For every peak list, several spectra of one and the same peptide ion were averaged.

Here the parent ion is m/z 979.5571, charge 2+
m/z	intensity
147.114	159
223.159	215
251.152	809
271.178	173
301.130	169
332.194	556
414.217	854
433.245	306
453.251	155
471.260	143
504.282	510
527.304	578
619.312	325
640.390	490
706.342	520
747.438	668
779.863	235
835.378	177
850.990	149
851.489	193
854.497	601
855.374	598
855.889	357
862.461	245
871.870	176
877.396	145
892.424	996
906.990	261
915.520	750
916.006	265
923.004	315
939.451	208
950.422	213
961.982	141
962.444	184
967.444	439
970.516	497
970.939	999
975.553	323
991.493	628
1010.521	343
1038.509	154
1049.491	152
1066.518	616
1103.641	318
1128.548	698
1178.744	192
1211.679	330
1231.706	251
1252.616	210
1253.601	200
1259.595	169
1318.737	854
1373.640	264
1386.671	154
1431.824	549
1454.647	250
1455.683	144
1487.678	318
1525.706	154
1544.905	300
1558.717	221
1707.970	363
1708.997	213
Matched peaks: 414.217: b3, 1318.737: y11, 251.152: b2, 747.438: y6, 854.497: y14(2+), 527.304: b4, 1431.824: y12, 640.390: b5, 1707.970: y14, 1211.679: b10, 975.553: y8, 1103.641: y9, 1544.905: y13, 1231.706: y10, 862.461: y7, 223.159: a2, 1708.997: y14 isotope, 147.114: y1
ID: LHYLLSQKLDTETIRK
Match probability: 0.99
Chemical formula: C88H148N24O26
Share of listed intensity explained: 35%
Bond coverage: 10 of 15

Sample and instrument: Sampled organism(s): Escherichia coli. The method of fragmentation was HCD.